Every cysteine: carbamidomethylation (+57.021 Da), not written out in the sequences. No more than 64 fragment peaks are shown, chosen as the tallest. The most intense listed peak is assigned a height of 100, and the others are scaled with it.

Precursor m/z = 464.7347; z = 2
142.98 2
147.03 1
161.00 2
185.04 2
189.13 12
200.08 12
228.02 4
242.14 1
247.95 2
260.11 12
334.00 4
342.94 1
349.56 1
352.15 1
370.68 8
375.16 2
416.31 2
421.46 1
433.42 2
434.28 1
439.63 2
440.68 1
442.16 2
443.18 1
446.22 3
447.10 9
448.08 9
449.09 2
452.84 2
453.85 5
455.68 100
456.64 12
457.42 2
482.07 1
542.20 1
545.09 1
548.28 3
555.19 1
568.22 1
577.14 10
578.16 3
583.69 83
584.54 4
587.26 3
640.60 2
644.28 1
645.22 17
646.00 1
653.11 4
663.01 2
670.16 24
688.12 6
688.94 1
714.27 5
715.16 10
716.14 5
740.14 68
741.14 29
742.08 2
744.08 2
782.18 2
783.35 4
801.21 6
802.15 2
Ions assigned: 247.95 -> y2 | 448.08 -> y4 | 577.14 -> y5 | 740.14 -> y6 | 370.68 -> y6 2+ | 189.13 -> b2 | 334.00 -> b3-H2O | 161.00 -> a2 | 455.68 -> prec-H2O 2+ | 449.09 -> y4 isotope | 578.16 -> y5 isotope | 741.14 -> y6 isotope
Best hit: STYESITK
Confidence: 99%
Mods: none | Calculated mass: 927.4549 Da | Explained intensity: 47% | Bond coverage: 4 of 7 | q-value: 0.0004 | Residues whose order the peaks leave open: S1-T2, S5-I6, T7-K8

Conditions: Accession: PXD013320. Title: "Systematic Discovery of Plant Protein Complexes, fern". organism=Ceratopteris richardii. The sample: run type: fraction series; material: frond extract; extract: native extract, size exclusion chromatography. The protease here was trypsin. Instrument: Orbitrap Fusion. Fragment m/z values are accurate only to about 0.5.